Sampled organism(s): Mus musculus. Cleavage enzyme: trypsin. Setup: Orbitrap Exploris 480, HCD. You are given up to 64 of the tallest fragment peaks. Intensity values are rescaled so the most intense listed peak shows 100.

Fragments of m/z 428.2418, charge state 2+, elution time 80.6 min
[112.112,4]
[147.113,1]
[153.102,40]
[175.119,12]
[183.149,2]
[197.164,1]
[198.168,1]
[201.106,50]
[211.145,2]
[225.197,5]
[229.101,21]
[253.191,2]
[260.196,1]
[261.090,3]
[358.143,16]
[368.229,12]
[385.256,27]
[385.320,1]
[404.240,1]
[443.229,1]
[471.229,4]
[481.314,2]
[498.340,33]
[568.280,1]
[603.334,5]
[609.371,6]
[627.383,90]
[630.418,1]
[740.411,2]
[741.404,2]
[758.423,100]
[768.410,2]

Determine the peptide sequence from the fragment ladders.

Given a precursor m/z of 428.2418 and a charge of 2+, the neutral mass equals 854.469 Da.

y ladder from the C-terminus, baseline water + proton = 19.018:
y1 175.119: +156.101 = R
y3 385.256: +210.137 = a mass that would fit L/I + P
y4 498.340: +113.084 = L/I
MH+ minus the last y ion: 357.14 = residues not identified by this step

b ions read from the N-terminal end; the starting point is a proton (1.007):
b2 261.090: +260.083 = a mass that would fit E + M
b3 358.143: +97.053 = P
b4 471.229: +113.086 = L/I
b5 568.280: +97.051 = P
What is left from the last b ion to MH+ less water: 269.19 = a mass that would fit L/I + R

Given the precursor mass, the b ion at 568.280 and the y ion at 175.119 break bonds that are 113.08 apart: L/I

Reading, N- to C-terminus: [gap 260.083]PLPLR (unresolved stretches are given as masses). Mass does not tell L from I, so L stands for either.

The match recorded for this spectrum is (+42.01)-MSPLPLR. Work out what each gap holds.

260.083: (+42.01)-MS, 260.083 by calculation
The peptide's calculated mass is 854.468 Da.

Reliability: 0.99
Ion assignments: 175.119 is y(1), 385.256 is y(3), 498.340 is y(4), 261.090 is b(2), 358.143 is b(3), 471.229 is b(4), 568.280 is b(5), 368.229 is y(3)-NH3, 481.314 is y(4)-NH3